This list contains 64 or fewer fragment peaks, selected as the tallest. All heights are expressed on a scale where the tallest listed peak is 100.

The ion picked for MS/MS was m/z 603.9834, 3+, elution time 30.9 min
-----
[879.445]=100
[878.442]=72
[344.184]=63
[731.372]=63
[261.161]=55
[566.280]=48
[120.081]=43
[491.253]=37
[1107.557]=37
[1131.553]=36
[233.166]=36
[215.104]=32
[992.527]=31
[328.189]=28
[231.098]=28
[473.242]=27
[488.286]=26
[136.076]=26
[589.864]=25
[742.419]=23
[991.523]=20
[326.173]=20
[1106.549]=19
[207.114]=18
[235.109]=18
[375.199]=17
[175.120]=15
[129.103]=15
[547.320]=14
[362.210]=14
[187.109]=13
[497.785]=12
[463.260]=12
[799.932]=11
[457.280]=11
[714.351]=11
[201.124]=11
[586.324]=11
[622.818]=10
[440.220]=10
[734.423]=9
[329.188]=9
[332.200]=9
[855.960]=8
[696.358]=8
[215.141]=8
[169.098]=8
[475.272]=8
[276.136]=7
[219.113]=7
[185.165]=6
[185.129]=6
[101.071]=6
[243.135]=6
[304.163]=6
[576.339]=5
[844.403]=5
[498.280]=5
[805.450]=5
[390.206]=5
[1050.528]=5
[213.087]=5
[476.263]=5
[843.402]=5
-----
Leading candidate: YALAFIPAEARAEMEK
Confidence in the match: 0.90
Mods: none
Monoisotopic mass: 1808.9131 Da
Precursor mass error: +8.4 ppm
Explained intensity: 17%
Bonds covered: 4 of 15
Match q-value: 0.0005
Protein match: YvlB/LiaX N-terminal domain-containing protein (DEACI_0703, A0A8S0WLK9)
Residues the ladder does not order: Y1-A2, L3-A4, P7-K16
Peaks accounted for:
1131.553 y10
566.280 y10²⁺
622.818 y11²⁺ +I
696.358 y12²⁺ +F
235.109 b2 +YA
129.103 y1-H2O
207.114 a2
120.081 imm F
136.076 imm Y
Looks chimeric with: VDIFQDIAER [z=2] - y1 175.120, b2 215.104, y2 304.163, b3 328.189, y3 375.199, y4 488.286, y6 731.372, y7 878.442, y8 991.523, y9 1106.549

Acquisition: Sample organism: Acididesulfobacillus acetoxydans. Enzyme: trypsin. Acquisition: HCD on Orbitrap Exploris 480.